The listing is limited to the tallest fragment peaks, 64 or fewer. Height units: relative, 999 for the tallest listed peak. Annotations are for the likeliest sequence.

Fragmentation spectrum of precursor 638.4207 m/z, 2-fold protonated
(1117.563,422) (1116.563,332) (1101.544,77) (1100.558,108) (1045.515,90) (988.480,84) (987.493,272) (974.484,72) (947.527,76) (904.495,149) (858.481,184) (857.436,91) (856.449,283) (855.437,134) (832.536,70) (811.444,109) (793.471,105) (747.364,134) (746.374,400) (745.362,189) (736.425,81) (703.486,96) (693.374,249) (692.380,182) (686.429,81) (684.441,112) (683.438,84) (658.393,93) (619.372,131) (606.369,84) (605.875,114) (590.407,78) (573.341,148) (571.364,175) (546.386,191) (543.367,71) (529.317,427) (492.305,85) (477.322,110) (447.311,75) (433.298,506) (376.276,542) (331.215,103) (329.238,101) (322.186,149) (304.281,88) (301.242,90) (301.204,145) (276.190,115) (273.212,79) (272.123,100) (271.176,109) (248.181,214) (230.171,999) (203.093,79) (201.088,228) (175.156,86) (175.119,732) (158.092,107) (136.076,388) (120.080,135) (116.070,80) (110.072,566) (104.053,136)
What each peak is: 376.28 y1 | 477.32 y2 | 590.41 y3 | 703.49 y4 | 832.54 y5 | 331.22 b1 | 573.34 b3 | 686.43 b4 | 230.17 cleaved tag
ID: [TMT6plex]-TLEILTK[TMT6plex] (0.80) or [TMT6plex]-TLELITK[TMT6plex] (0.05)
The I/L forms fit the peaks equally well.
Observed mass: 1274.827 Da

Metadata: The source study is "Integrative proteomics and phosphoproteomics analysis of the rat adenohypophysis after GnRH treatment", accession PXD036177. The sample material stems from Rattus norvegicus. Sample conditions: material: adenohypophysis; multiplexed conditions: negative control and GnRH (gonadorelin) treated. The protease here was trypsin. Instrument used: Q Exactive HF. Fragmentation used: HCD.